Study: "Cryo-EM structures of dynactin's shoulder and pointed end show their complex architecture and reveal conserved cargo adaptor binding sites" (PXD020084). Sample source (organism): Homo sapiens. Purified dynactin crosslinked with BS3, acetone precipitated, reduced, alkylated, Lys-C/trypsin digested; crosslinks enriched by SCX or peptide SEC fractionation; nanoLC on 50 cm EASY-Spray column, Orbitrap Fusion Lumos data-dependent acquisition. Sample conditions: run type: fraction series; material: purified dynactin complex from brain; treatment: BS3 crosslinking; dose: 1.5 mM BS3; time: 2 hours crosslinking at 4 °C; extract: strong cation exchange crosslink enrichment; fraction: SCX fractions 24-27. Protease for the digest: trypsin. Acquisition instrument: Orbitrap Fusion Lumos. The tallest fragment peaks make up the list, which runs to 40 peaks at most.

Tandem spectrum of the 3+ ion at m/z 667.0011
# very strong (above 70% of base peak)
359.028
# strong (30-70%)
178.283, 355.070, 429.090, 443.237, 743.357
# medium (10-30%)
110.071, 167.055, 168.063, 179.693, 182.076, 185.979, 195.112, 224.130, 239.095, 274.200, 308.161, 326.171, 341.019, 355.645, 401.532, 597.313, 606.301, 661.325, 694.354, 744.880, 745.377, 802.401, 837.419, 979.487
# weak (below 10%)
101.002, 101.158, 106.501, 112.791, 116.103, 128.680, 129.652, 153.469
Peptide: [Gln->pyro-Glu]-QLTANTGHTIHVHYPGNR
P(correct): 90%
Modified residues: cyclisation to pyroglutamate on the N-terminus | Precursor error: -0.3 ppm | Matched intensity: 40% | Bond coverage: 8 of 17 | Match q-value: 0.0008 | Protein: E3 ubiquitin-protein ligase HUWE1 (HUWE1, Q7Z6Z7) | Protein positions: 2552-2569 | Taxon: Homo sapiens | Observed mass: 1997.981 Da
Peak identities: H immonium at 110.071; b3-H2O at 308.161; b3 at 326.171; y4 at 443.237; y10(2+) at 597.313; y5 at 606.301; parent-NH3(3+) at 661.325; y12(2+) at 694.354; y6 at 743.357; y13(2+) at 744.880; y13(2+) 13C at 745.377; y15(2+) at 837.419; y8 at 979.487